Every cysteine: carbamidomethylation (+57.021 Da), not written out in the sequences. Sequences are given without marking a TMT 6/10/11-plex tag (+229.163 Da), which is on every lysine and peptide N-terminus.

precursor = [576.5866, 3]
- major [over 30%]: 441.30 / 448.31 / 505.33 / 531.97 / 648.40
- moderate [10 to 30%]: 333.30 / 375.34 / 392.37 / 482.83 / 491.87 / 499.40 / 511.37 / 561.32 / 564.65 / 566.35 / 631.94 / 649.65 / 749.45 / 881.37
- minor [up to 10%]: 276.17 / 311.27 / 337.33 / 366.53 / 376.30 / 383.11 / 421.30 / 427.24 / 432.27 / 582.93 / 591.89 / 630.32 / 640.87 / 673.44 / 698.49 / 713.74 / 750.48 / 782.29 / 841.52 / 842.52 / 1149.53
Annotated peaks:
276.17: y2
333.30: y3
448.31: y4
561.32: y5
648.40: y6
749.45: y7
375.34: y7(2+)
640.87: b10(2+)
698.49: b11(2+)
630.32: y6-18
499.40: y9-18(2+)
782.29: b6-98
881.37: b7-98
441.30: b7-98(2+)
491.87: b8-98(2+)
531.97: b8-18(2+)
1149.53: b9-18
591.89: b10-98(2+)
631.94: b10-18(2+)
649.65: b11-98(2+)
750.48: y7 M+1
Best match: TAS[Phospho]GSS[Phospho]VTSLDGTR
Estimated confidence: very low, 35%
Competing matches: TAS[Phospho]GS[Phospho]SVTSLDGTR, very low, 20%; T[Phospho]ASGSS[Phospho]VTSLDGTR, very low, 20%; TASGS[Phospho]S[Phospho]VTSLDGTR, very low, 10%
Protein match: Protein NDRG1 (NDRG1, Q92597)

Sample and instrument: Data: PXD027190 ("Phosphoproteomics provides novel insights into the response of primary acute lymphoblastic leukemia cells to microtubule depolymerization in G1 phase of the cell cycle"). This one is from Homo sapiens. Sample details: strain: ALL-5 primary acute lymphoblastic leukemia cells; material: cells (G1 phase, elutriated); health: acute lymphoblastic leukemia; medium: Iscove's Modified Dulbecco's Medium with supplements; extract: phosphopeptide enriched (TiO2 and Fe-NTA). Proteins were digested with trypsin. MS instrument: Orbitrap Fusion Lumos. Expect fragment mass errors of up to 0.5 m/z.